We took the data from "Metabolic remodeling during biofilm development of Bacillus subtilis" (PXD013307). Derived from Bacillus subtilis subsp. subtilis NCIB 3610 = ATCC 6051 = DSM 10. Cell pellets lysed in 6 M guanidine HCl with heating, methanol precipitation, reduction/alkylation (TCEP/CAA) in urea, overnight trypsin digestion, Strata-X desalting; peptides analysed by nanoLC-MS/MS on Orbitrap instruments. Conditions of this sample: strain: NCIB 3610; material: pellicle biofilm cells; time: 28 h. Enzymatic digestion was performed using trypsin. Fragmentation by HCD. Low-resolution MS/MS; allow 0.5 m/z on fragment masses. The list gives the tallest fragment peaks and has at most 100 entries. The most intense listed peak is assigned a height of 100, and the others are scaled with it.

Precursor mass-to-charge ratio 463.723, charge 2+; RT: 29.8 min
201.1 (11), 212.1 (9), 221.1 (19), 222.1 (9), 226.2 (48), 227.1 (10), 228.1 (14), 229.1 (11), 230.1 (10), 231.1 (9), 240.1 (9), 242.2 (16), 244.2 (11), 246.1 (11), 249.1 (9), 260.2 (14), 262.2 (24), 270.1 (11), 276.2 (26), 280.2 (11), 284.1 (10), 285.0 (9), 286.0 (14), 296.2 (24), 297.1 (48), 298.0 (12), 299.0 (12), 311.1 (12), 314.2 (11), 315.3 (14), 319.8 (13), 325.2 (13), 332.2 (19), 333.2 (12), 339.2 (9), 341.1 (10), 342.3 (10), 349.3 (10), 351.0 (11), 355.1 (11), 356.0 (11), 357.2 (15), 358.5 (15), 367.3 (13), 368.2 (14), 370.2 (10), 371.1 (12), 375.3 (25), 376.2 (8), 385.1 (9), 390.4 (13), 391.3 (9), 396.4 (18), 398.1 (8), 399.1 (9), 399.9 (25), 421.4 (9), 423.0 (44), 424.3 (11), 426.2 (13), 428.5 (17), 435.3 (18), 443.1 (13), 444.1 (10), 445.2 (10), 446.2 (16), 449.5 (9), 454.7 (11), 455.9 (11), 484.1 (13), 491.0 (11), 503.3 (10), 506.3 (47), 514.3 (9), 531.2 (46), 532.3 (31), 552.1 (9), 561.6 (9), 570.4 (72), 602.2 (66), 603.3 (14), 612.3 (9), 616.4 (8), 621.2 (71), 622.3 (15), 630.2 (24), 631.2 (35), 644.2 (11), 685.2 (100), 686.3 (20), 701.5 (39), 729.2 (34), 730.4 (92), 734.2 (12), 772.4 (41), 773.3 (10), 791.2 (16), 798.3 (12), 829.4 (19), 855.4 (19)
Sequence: AGLDM[Oxidation]FTR
Certainty: 0.50
Not ruled out: AGIDM[Oxidation]FTR, probability 0.50
I/L variants: identical fragment masses.
Identified fragments (first sequence):
276.2: y2
423.0: y3
570.4: y4
685.2: y5
798.3: y6
855.4: y7
242.2: b3
357.2: b4
454.7: p-H2O++
686.3: y5 13C